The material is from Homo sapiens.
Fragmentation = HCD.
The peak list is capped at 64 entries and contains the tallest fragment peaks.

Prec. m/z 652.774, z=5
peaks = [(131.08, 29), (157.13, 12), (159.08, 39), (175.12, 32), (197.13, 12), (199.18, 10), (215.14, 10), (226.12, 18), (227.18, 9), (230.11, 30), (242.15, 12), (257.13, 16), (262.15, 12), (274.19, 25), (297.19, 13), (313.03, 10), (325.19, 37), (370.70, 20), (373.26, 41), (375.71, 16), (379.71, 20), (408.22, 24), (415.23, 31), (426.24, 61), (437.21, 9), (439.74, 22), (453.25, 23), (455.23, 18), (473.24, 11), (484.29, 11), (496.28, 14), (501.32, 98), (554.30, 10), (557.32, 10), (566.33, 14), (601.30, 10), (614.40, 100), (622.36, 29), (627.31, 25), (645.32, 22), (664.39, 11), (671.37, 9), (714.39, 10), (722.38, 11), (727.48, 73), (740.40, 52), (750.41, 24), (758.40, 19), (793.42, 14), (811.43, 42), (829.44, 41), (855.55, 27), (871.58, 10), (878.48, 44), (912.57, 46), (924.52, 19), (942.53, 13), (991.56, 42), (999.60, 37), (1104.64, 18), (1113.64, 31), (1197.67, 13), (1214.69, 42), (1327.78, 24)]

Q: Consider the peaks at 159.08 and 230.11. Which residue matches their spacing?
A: The interval measures 71.03 and matches alanine (A), residue mass 71.04.

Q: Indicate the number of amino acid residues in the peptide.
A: Its length is 33 residues.

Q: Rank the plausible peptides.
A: SAAATAATLALPAGVTPVQQILTNSGQLLQVVR (0.99)

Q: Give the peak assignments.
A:
y1 175.12
y2 274.19
y3 373.26
y4 501.32
y5 614.40
y6 727.48
y7 855.55
y8 912.57
y9 999.60
y10 1113.64
y10++ 557.32
y11 1214.69
y12 1327.78
y12++ 664.39
b2 159.08
b3 230.11
b6 473.24
b8 645.32
b9 758.40
b10 829.44
b11 942.53
y4-NH3 484.29
y11-NH3 1197.67
b6-H2O 455.23
b8-H2O 627.31
b9-H2O 740.40
b10-H2O 811.43
b11-H2O 924.52
a2 131.08
int. PV 197.13
int. IL-CO 199.18
int. TL 215.14
int. PAG 226.12
int. IL 227.18
int. QI 242.15
int. QQ 257.13
int. PVQ 325.19
int. TPVQ 426.24
int. PVQQ 453.25
int. PVQQI 566.33

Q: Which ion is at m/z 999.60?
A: Peak at m/z 999.60, assigned y9: the last 9 residues (SGQLLQVVR), charge 1+.

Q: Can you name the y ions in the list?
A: y1, y2, y3, y4, y5, y6, y7, y8, y9, y10, y11 and y12.